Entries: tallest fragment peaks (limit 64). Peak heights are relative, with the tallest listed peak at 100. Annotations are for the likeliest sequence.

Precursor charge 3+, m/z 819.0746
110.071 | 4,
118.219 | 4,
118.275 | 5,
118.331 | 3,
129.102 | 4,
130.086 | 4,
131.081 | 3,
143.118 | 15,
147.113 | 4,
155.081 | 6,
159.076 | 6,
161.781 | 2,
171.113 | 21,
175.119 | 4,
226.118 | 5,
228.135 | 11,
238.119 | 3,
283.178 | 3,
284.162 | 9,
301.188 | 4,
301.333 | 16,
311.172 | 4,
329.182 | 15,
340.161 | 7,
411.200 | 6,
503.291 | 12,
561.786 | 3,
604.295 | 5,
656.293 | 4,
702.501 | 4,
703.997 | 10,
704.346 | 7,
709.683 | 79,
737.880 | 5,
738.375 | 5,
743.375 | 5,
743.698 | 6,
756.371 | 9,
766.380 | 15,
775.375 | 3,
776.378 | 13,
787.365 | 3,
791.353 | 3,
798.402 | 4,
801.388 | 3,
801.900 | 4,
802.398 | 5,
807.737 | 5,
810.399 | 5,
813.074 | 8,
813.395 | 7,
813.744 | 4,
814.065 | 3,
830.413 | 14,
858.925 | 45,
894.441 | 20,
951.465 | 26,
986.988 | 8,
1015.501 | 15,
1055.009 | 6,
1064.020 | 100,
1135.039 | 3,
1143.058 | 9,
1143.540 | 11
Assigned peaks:
ion	m/z
y1	175.119
y4	503.291
y11++	604.295
y14++	737.880
y15++	766.380
y16++	801.900
y17++	830.413
y18++	858.925
y19++	894.441
y20++	951.465
y21++	986.988
y22++	1015.501
y23++	1064.020
y25++	1143.058
b2	171.113
b3	228.135
b4	329.182
y23-H2O++	1055.009
b4-H2O	311.172
a2	143.118
a4	301.188
parent-H2O+++	813.074
parent-NH3+++	813.395
internal GT-CO	131.081
internal PG	155.081
internal GT	159.076
internal PGA	226.118
internal PGAN	340.161
internal PGANA	411.200
y14++ M+1	738.375
y16++ M+1	802.398
ID: AVGTPGANAGGAGPGISAMSRGDLSQR
Posterior probability: 0.99
Calculated monoisotopic mass: 2454.2034 Da | Error: -0.6 ppm | Share of listed intensity explained: 62% | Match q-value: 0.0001 | Organism: Mus musculus

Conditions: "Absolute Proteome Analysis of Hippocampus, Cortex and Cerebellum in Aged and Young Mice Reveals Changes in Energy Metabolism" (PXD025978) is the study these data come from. Sample source (organism): Mus musculus. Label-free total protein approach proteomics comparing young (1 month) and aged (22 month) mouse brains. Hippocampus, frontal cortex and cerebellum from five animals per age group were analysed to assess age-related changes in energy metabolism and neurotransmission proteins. Recorded for this sample: strain: C57BL/10J; extract: SDS lysate, MED FASP LysC and trypsin digest. Enzymatic digestion was performed using trypsin. Mass spectrometer Q Exactive HF, fragmentation HCD.